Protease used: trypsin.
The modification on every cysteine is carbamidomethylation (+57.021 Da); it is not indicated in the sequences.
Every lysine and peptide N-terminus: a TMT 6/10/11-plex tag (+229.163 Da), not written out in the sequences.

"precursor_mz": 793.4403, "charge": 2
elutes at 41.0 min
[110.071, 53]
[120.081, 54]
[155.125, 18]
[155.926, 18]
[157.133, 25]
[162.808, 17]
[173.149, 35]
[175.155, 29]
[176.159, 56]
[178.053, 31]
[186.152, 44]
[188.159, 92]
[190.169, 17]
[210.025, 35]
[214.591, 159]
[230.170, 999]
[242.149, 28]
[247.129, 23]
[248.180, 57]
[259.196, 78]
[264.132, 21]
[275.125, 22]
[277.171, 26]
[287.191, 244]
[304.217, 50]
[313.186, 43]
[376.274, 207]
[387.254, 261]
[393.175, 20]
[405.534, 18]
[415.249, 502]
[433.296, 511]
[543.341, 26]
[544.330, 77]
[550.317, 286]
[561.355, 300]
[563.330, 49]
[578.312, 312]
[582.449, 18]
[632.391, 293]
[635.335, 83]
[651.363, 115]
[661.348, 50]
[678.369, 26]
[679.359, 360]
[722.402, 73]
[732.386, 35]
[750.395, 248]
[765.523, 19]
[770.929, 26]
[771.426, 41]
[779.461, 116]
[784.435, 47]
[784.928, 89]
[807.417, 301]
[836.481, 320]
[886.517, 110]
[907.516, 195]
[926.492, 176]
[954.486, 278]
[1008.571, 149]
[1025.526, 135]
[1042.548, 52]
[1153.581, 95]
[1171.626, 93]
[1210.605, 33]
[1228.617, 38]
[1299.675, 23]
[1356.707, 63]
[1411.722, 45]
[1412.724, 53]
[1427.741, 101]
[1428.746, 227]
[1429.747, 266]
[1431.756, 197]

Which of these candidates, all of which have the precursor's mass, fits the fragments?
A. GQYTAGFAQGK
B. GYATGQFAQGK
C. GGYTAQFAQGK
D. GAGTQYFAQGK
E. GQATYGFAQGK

Final answer: A, GQYTAGFAQGK. For the b and y ions, the match counts are 20 for A, 14 for B, 14 for C, 14 for D and 16 for E.

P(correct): 99%
Labelled peaks: 120.08 is immonium F; 230.17 is cleaved tag; 259.20 is a1; 287.19 is b1; 376.27 is y1; 387.25 is a2; 393.18 is QYT internal; 415.25 is b2; 433.30 is y2; 543.34 is y3-H2O; 544.33 is y3-NH3; 550.32 is a3; 561.36 is y3; 578.31 is b3; 632.39 is y4; 651.36 is a4; 661.35 is b4-H2O; 679.36 is b4; 722.40 is a5; 732.39 is b5-H2O; 750.40 is b5; 779.46 is y5; 784.44 is precursor-H2O(2+); 784.93 is precursor-NH3(2+); 807.42 is b6; 836.48 is y6; 907.52 is y7; 926.49 is a7; 954.49 is b7; 1008.57 is y8; 1025.53 is b8; 1153.58 is b9; 1171.63 is y9; 1210.61 is b10; 1299.68 is y10